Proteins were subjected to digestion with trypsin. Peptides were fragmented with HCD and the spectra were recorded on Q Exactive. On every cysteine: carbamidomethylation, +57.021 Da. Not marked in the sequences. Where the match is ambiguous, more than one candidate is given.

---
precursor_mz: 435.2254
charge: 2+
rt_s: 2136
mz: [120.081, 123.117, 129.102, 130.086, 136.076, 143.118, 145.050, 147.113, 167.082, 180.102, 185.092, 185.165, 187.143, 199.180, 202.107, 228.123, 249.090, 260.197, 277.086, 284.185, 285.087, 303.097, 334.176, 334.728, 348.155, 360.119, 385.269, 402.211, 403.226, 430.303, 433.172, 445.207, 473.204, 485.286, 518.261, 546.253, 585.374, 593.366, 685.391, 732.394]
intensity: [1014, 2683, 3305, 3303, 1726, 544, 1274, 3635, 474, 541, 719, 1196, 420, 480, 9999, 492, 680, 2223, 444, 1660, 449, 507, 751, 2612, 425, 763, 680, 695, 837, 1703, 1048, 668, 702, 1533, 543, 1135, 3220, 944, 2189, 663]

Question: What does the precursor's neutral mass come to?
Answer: 868.436 Da, which is the difference m/z − 1.00728 multiplied by 2.

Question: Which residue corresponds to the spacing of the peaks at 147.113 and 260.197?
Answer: Gap of 113.084 observed, consistent with residue mass 113.084 for leucine or isoleucine (L/I).

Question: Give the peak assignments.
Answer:
147.113 y(1)+
129.102 y(1)-H2O+
130.086 y(1)-NH3+
260.197 y(2)+
136.076 Imm-Y
430.303 y(4)+
546.253 b(5)-CH4SO+
433.172 b(4)-CH4SO+
593.366 y(5)+
403.226 p-CH4SO++
334.176 internal-YGI
249.090 a(2)+
277.086 b(2)+

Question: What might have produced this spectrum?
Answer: M[Oxidation]EYGIIK (prob. 98%)